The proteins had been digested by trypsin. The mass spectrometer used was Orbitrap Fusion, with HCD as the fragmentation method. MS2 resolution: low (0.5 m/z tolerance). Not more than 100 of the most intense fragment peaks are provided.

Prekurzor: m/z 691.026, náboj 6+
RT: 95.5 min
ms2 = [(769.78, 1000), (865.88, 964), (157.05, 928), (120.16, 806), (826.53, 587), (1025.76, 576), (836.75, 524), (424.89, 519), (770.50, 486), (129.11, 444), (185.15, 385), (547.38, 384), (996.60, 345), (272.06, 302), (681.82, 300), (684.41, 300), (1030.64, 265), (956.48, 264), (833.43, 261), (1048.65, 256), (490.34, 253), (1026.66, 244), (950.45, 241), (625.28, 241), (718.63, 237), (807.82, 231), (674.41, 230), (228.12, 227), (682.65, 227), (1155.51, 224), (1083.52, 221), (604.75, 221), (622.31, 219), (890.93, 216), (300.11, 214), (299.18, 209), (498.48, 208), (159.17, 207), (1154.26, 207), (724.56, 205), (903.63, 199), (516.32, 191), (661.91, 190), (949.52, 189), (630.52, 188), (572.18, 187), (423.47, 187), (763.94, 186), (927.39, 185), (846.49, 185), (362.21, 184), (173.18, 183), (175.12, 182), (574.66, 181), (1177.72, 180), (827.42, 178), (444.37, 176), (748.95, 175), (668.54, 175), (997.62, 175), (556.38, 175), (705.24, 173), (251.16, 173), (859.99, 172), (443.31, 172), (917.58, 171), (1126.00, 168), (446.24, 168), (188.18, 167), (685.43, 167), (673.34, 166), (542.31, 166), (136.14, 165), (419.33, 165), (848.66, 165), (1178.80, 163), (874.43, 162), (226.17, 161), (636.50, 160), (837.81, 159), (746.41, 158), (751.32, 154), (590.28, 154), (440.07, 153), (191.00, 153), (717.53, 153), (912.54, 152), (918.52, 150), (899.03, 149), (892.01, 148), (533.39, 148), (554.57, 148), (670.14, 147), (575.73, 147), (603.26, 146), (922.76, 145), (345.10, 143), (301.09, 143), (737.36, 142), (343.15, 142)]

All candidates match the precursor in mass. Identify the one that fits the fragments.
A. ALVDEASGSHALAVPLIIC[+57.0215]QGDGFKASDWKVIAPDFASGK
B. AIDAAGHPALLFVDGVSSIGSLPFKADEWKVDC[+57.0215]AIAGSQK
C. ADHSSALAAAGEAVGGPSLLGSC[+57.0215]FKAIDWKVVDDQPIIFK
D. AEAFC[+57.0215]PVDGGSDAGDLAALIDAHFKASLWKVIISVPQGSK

B
The b and y ion matches total 10 for A, 26 for B, 9 for C and 9 for D.

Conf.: 99%
Peak identities: [(362.21, "y3"), (419.33, "y4"), (490.34, "y5"), (603.26, "y6"), (674.41, "y7"), (949.52, "y9"), (1048.65, "y10"), (1025.76, "y18(2+)"), (1154.26, "y21(2+)"), (769.78, "y21(3+)"), (836.75, "y23(3+)"), (865.88, "y24(3+)"), (185.15, "b2"), (300.11, "b3"), (636.50, "b7"), (917.58, "b10"), (1030.64, "b11"), (1177.72, "b12"), (129.11, "y1-H2O"), (157.05, "a2"), (272.06, "a3"), (120.16, "imm. F"), (159.17, "imm. W"), (1178.80, "b12 isotope")]